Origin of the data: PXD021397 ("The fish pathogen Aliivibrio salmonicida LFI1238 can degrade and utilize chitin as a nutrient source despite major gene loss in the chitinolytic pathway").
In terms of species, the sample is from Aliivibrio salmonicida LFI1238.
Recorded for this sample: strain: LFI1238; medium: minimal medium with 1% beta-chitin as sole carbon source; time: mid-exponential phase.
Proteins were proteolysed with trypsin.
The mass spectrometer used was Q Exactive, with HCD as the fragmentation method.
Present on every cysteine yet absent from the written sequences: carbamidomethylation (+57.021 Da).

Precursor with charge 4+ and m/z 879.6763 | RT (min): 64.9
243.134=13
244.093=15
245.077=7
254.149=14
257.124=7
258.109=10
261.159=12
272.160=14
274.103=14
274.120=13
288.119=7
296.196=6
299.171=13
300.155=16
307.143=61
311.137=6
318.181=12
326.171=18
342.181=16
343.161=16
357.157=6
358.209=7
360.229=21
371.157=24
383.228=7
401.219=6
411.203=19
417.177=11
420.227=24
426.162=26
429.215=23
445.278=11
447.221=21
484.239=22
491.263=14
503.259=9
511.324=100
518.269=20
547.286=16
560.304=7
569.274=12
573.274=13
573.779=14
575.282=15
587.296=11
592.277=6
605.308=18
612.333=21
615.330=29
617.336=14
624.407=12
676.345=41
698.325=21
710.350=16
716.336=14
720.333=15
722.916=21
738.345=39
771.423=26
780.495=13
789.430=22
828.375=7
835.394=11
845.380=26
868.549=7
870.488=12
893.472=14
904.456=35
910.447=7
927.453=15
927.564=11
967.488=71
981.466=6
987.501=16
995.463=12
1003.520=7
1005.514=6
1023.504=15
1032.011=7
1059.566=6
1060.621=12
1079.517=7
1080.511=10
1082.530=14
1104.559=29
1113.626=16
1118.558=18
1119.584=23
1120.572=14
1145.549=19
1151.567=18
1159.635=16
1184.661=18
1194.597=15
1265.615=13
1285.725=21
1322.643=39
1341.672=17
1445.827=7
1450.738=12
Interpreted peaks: 257.12 = ANA internal, 258.11 = EGA internal, 274.10 = SGE internal, 299.17 = IAN internal, 300.16 = GIE internal, 307.14 = y2, 318.18 = b3, 342.18 = PPF internal, 371.16 = EPSG internal, 417.18 = WTE internal, 420.23 = y3, 429.22 = b4-H2O, 447.22 = b4, 484.24 = PSGEL internal, 491.26 = y4, 547.29 = a6, 575.28 = b6, 605.31 = y5, 612.33 = PSGELK internal, 676.35 = y6, 710.35 = a7, 716.34 = PPFSWT internal, 720.33 = b7-H2O, 738.35 = b7, 789.43 = y7, 835.39 = b8, 904.46 = y8, 910.45 = y17-NH3²⁺, 967.49 = y18²⁺, 1003.52 = y9, 1023.50 = y19-NH3²⁺, 1032.01 = y19²⁺, 1079.52 = b10, 1082.53 = y20²⁺, 1118.56 = y10, 1265.62 = y11, 1322.64 = y12, 1450.74 = y13
Interpretation: FGIEGAYPPFSWTEPSGELKGFDVDIANALCK (confident, 99%)
Modified residues: only the fixed ones; Calculated monoisotopic mass: 3514.6755 Da; Backbone bonds with an ion: 21 of 31; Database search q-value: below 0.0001; Protein match: Arginine/ornithine periplasmic binding protein-dependent transporter (aotJ, B6EH61); Residues: 29-60; Taxon: Aliivibrio salmonicida; Order taken from the database: F1-I3, G5-A6, P9-F10, S11-W12, P15-L19, C31-K32